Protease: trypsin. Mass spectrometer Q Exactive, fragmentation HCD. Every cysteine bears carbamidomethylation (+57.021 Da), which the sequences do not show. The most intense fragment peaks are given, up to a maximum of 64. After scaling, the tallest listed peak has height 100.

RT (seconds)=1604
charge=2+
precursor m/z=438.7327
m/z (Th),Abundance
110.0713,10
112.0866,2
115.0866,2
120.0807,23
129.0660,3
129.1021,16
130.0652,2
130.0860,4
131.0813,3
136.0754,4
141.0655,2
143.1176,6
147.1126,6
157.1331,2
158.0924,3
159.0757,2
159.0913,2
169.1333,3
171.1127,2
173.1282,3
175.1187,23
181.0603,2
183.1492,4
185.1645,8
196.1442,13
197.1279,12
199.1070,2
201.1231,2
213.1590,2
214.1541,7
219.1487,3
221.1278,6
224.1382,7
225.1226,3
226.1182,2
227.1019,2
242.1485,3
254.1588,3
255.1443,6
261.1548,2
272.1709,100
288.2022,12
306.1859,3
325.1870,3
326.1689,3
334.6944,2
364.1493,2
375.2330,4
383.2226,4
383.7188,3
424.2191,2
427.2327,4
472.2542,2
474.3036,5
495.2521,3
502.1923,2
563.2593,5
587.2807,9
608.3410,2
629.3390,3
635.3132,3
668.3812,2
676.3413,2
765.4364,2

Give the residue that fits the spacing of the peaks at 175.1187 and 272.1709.
The spacing of 97.0522 matches proline (P), whose residue mass is 97.0528.

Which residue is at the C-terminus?
Arginine, symbol R.

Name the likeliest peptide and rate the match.
QLTFDPR
Estimated confidence: 0.85
Next best: something unlisted, 0.15

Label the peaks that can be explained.
mz,ion
112.0866,imm. R-NH3
120.0807,imm. F
158.0924,y1-NH3
175.1187,y1
214.1541,a2
224.1382,b2-H2O
225.1226,b2-NH3
242.1485,b2
254.1588,y2-H2O
255.1443,y2-NH3
272.1709,y2
325.1870,b3-H2O
326.1689,b3-NH3
364.1493,TFD internal
472.2542,b4-H2O
587.2807,b5-H2O
635.3132,y5

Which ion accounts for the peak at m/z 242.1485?
It is b2 at m/z 242.1485: the first 2 residues (QL), charge 1+.

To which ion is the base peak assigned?
The peak at m/z 272.1709 is y2: the last 2 residues (PR), charge 1+.

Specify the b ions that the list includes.
b2.